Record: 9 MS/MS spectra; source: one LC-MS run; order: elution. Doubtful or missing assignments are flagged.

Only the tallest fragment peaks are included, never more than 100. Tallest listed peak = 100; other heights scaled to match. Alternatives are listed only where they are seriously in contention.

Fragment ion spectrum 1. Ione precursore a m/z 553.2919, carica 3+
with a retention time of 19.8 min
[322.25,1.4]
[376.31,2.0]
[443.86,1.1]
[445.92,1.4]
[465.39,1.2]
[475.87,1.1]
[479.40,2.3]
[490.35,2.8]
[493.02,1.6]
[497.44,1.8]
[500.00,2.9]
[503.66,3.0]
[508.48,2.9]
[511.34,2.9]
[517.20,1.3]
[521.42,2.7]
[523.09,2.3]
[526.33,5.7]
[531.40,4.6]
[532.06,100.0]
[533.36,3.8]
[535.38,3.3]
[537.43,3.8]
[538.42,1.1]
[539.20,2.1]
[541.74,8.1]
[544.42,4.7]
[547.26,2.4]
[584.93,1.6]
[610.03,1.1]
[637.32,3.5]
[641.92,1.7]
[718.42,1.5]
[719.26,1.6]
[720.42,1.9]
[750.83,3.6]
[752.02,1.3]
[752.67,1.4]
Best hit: [TMT6plex]-RAGEM[Oxidation]C[Carbamidomethyl]AFNK[TMT6plex] (prob. 90%)
Peaks accounted for:
376.31	y1
490.35	y2
637.32	y3
508.48	y6++
511.34	b7++

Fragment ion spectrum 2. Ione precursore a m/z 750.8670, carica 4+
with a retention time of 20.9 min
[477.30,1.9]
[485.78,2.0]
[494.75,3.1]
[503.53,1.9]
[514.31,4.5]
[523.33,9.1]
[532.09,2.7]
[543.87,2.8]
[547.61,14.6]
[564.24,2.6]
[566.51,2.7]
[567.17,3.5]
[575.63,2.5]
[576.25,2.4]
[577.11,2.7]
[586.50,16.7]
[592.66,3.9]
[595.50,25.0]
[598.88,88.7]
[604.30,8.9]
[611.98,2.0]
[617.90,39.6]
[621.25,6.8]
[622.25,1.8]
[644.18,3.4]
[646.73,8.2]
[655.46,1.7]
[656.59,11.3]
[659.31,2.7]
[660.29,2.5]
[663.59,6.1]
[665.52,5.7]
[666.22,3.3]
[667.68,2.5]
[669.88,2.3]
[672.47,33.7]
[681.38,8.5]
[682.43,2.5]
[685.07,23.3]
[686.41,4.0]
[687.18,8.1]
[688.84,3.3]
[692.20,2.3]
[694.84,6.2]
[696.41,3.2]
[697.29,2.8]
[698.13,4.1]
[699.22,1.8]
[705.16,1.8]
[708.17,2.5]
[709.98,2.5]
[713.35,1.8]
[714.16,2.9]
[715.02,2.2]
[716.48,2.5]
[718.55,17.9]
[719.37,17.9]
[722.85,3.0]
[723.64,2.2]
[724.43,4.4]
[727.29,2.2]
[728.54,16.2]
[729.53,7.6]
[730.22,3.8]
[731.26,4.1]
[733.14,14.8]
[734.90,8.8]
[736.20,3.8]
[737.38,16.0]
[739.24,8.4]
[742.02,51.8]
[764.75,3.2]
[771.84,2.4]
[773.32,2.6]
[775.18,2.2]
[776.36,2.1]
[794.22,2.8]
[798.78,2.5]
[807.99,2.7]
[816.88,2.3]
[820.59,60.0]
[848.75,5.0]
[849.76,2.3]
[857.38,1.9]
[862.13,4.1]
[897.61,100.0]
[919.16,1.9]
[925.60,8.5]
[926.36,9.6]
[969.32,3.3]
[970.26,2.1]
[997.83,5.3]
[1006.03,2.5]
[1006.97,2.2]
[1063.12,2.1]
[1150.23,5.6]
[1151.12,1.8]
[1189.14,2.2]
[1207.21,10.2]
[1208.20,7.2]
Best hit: [TMT6plex]-SC[Carbamidomethyl]SGPGSGSGSGPGPSSGPGAAPAADK[TMT6plex]ER (prob. 99%)
Peaks accounted for:
656.59	y11++
685.07	y12++
728.54	y13++
820.59	y15++
547.61	y15+++
897.61	y17++
598.88	y17+++
926.36	y18++
617.90	y18+++
646.73	y19+++
564.24	b3
621.25	b4
718.55	b5
681.38	b14++
672.47	b14-H2O++
604.30	b12++ or b4-NH3
622.25	b4 isotope

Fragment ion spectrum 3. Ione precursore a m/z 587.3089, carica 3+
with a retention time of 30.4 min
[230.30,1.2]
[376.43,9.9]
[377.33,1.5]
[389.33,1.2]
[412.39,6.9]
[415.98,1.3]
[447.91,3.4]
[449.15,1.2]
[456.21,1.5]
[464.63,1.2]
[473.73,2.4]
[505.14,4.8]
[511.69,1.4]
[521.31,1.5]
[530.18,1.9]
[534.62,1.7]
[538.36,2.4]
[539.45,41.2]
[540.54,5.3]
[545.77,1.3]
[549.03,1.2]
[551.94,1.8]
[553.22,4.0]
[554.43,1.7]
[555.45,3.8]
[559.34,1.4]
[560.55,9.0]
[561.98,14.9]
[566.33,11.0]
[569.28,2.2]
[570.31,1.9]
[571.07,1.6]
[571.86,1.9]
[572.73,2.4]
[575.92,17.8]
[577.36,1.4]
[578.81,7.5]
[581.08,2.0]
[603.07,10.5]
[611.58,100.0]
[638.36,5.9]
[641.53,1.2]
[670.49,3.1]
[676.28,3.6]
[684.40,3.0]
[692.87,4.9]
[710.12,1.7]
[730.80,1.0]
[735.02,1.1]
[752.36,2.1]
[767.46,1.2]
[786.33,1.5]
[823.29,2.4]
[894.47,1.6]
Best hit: [TMT6plex]-EAM[Oxidation]VM[Oxidation]ANNVYK[TMT6plex] (prob. 99%)
Peaks accounted for:
376.43	y1
539.45	y2
638.36	y3
752.36	y4
676.28	b4
823.29	b5
447.91	b6++
561.98	b8++
611.58	b9++
377.33	y1 isotope
540.54	y2 isotope

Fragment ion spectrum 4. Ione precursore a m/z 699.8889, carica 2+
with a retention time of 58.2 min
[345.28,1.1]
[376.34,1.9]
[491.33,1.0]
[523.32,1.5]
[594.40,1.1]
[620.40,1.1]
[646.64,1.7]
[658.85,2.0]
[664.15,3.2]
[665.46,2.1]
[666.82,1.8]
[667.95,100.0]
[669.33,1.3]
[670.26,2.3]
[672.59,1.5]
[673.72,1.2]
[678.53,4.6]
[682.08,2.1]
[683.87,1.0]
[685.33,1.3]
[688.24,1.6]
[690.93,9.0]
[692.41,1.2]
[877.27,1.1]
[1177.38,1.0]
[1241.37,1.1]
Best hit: [TMT6plex]-DLM[Oxidation]EAAFK[TMT6plex] (prob. 90%)
Peaks accounted for:
376.34	y1
594.40	y3
665.46	y4
690.93	p-H2O++

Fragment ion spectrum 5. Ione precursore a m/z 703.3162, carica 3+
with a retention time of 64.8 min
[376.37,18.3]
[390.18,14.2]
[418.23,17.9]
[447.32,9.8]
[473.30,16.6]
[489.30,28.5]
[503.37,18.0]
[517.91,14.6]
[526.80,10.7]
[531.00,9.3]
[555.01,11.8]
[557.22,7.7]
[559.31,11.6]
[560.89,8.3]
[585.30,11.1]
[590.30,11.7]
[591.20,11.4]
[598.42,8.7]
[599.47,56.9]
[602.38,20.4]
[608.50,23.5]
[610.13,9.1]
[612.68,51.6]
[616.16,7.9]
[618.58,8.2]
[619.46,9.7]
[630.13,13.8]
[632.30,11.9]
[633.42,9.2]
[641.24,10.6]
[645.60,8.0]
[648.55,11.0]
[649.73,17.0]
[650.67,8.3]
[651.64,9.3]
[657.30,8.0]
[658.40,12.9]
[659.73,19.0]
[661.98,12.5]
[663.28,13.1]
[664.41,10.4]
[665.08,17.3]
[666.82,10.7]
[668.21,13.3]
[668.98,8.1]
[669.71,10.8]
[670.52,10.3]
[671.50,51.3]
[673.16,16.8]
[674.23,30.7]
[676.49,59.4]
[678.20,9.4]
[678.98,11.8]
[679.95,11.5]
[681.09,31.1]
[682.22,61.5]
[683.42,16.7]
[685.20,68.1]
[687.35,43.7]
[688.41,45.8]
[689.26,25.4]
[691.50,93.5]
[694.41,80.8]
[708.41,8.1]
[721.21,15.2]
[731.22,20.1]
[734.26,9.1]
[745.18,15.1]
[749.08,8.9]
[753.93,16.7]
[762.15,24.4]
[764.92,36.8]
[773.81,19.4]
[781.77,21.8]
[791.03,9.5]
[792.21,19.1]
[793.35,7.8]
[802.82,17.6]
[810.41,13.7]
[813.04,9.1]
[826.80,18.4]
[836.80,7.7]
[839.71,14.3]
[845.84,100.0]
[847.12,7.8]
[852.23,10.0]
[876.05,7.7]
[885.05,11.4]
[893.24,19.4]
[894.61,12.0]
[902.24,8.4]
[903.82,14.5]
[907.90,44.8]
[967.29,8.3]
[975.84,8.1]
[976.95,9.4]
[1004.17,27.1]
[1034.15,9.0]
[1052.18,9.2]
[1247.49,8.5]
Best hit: [TMT6plex]-TMSTDEGTYMC[Carbamidomethyl]IAENR (prob. 90%)
Peaks accounted for:
418.23	y3
489.30	y4
602.38	y5
762.15	y6
893.24	y7
526.80	b8++
674.23	b10++
753.93	b11++
810.41	b12++
845.84	b13++
967.29	b15++
836.80	b13-H2O++

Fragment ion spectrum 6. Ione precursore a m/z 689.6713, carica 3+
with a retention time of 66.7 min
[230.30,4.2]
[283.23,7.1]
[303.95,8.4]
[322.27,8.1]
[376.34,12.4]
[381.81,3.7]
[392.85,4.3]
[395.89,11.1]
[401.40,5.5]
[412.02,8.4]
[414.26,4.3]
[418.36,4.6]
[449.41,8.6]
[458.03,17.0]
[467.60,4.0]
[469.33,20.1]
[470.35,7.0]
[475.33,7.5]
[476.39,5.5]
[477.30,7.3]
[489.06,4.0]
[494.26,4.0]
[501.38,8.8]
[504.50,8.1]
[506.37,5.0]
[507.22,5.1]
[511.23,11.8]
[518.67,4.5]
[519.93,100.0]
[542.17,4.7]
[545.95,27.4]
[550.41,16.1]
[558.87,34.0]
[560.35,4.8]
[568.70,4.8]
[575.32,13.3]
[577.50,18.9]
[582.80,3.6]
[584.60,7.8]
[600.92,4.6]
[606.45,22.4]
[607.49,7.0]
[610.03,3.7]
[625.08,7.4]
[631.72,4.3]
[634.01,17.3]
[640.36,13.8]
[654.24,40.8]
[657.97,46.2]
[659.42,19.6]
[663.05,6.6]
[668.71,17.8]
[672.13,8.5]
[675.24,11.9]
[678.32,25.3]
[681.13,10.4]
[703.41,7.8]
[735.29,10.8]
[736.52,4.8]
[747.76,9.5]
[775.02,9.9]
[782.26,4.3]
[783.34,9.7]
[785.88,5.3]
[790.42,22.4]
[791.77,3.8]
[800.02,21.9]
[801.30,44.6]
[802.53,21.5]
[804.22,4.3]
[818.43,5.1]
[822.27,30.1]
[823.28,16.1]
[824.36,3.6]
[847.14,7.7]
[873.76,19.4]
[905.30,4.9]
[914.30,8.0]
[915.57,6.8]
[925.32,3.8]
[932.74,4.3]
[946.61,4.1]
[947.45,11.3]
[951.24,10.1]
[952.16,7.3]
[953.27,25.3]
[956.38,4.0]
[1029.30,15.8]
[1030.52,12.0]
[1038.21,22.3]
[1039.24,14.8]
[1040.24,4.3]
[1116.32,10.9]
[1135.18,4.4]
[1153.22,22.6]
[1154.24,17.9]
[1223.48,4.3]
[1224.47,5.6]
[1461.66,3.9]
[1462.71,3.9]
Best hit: [TMT6plex]-STTPANLDSESEHFFR (prob. 99%)
Peaks accounted for:
322.27	y2
469.33	y3
606.45	y4
735.29	y5
822.27	y6
951.24	y7
1038.21	y8
519.93	y8++
1153.22	y9
577.50	y9++
634.01	y10++
775.02	y13++
801.30	b6
914.30	b7
1029.30	b8
1116.32	b9
558.87	b9++
1461.66	b12
800.02	b13++
873.76	b14++
804.22	y6-H2O
783.34	b6-H2O
657.97	b11-H2O++
303.95	y2-H2O or y4++
470.35	y3 isotope
607.49	y4 isotope
823.28	y6 isotope
952.16	y7 isotope
1039.24	y8 isotope
1154.24	y9 isotope
1462.71	b12 isotope

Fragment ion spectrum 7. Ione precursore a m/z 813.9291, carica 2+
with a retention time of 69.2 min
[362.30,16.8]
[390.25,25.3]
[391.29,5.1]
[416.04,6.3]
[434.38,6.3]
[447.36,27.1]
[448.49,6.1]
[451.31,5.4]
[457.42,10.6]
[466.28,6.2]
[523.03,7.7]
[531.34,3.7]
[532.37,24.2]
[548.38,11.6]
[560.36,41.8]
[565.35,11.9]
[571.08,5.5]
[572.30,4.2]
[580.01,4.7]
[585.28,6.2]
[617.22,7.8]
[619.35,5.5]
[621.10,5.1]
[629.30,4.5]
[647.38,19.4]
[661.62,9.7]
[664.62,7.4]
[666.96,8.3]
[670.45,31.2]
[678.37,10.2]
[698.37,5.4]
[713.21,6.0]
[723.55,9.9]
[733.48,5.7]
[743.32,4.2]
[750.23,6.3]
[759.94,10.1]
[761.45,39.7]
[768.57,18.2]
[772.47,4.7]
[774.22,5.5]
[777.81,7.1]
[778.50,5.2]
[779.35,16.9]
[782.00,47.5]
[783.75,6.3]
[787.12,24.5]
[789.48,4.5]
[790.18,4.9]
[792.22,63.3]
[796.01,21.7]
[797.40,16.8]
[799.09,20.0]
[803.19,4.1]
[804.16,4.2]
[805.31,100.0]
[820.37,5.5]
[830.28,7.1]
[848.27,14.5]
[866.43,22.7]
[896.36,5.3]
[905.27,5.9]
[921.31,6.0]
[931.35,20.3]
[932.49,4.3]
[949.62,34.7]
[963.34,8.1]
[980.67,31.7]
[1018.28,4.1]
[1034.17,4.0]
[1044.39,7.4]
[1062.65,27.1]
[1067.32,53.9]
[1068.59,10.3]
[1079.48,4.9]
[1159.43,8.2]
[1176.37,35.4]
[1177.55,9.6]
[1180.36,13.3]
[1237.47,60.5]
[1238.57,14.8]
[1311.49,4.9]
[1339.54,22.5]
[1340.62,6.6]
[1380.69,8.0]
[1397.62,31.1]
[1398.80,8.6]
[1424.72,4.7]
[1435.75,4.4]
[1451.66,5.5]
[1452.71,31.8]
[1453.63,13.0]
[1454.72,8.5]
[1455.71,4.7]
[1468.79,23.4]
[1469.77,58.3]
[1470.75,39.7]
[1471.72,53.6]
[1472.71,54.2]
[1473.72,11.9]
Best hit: [TMT6plex]-C[Carbamidomethyl]GLSNSTLNYLR (prob. 99%)
Peaks accounted for:
451.31	y3
565.35	y4
678.37	y5
779.35	y6
866.43	y7
980.67	y8
1067.32	y9
1237.47	y11
390.25	b1
447.36	b2
560.36	b3
647.38	b4
761.45	b5
848.27	b6
949.62	b7
1062.65	b8
1339.54	b10
1452.71	b11
548.38	y4-NH3
629.30	b4-H2O
743.32	b5-H2O
931.35	b7-H2O
1435.75	b11-NH3
362.30	a1
532.37	a3
733.48	a5
805.31	p-H2O++
391.29	b1 isotope
448.49	b2 isotope
1238.57	y11 isotope
1340.62	b10 isotope
1453.63	b11 isotope

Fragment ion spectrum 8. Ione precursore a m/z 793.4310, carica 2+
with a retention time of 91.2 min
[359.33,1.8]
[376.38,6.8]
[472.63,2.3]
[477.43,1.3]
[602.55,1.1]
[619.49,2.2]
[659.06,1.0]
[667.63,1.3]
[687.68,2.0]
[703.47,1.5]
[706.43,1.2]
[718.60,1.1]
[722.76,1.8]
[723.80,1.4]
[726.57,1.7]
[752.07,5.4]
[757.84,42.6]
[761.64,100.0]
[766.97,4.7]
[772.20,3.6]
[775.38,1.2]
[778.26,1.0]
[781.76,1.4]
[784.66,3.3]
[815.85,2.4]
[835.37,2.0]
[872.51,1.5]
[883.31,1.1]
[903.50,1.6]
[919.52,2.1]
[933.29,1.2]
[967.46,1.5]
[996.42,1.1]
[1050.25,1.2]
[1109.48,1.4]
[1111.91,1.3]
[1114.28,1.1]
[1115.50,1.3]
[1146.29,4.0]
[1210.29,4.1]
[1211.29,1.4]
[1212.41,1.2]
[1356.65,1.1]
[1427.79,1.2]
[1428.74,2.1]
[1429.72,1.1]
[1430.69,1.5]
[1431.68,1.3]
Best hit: [TMT6plex]-ELFSEM[Oxidation]LDK[TMT6plex] (prob. 90%)
Peaks accounted for:
376.38	y1
472.63	b2
619.49	b3
835.37	b5
784.66	p-H2O++

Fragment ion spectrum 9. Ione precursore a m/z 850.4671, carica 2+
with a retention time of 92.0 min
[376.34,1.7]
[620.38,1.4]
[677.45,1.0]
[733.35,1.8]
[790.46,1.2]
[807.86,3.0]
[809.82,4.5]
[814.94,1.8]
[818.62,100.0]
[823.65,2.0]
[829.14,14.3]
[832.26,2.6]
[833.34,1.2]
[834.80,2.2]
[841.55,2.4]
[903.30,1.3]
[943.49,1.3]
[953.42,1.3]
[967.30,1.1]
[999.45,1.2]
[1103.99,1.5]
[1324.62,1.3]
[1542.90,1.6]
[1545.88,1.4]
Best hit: [TMT6plex]-YLNLGM[Oxidation]C[Carbamidomethyl]NIK[TMT6plex] (prob. 45%); alternatively [TMT6plex]-YLNLGM[Oxidation]C[Carbamidomethyl]NLK[TMT6plex] (prob. 45%)
Mass alone cannot separate the I and L versions.
Peaks accounted for (best match):
376.34	y1
620.38	b3
790.46	b5
1324.62	b9
841.55	p-H2O++

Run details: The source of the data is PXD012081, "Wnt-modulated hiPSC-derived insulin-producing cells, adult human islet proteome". Material from Homo sapiens was analysed. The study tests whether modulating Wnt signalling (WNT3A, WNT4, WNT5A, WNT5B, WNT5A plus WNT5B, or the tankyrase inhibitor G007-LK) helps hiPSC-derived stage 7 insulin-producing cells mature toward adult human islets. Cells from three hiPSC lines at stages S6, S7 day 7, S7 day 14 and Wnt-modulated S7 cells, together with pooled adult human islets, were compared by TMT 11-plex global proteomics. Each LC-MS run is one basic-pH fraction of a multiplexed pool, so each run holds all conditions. Sample conditions: run type: fraction series; material: hiPSC-derived pancreatic endocrine cells and adult pancreatic islets (mixed in TMT pool); extract: basic pH reversed-phase peptide fraction. Proteins were digested with trypsin. Instrument = Orbitrap Fusion; fragmentation = CID. Expect fragment mass errors of up to 0.5 m/z.